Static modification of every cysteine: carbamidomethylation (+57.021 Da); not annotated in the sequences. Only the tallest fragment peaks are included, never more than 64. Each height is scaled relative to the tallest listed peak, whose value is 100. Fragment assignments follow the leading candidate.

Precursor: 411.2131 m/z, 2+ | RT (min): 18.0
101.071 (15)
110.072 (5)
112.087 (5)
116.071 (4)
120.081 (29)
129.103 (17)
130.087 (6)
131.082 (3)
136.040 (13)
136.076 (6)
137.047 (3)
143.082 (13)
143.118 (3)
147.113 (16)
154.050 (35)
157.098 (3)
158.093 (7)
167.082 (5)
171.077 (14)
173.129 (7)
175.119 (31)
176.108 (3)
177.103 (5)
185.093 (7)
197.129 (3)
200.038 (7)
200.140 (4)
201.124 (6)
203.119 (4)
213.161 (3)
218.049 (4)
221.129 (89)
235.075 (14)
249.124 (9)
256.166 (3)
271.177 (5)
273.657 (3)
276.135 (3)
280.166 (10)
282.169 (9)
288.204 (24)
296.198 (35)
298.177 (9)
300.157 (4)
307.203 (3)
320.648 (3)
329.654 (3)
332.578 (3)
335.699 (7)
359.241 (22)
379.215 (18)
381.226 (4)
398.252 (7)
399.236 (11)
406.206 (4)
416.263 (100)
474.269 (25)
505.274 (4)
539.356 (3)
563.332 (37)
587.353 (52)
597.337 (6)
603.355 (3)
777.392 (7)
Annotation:
- 112.087: imm R-NH3
- 158.093: y1-NH3
- 171.077: b2-CH4SO
- 175.119: y1
- 235.075: b2
- 271.177: y2-NH3
- 288.204: y2
- 300.157: internal LDA
- 359.241: y3
- 379.215: parent-CH4SO 2+
- 474.269: y4
- 587.353: y5
Candidate: SM[+15.9949]LDAIR
Confidence: 99%
Modifications: oxidation on M2; Molecular formula: C33H60N10O12S; Calculated mass: 820.4113 Da; Error: +0.4 ppm; Protein's organism: Mus musculus; Precursor neutral mass: 820.412 Da; Specificity: one end was not made by the enzyme; Residues the ladder does not order: S1-M2

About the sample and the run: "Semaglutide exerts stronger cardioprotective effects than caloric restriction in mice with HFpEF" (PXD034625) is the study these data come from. The sample derives from Mus musculus. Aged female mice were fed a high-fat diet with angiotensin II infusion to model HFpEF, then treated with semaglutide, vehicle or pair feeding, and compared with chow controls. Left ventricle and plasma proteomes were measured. Sample conditions: material: blood plasma. For digestion, trypsin was used. MS/MS fragmentation: HCD.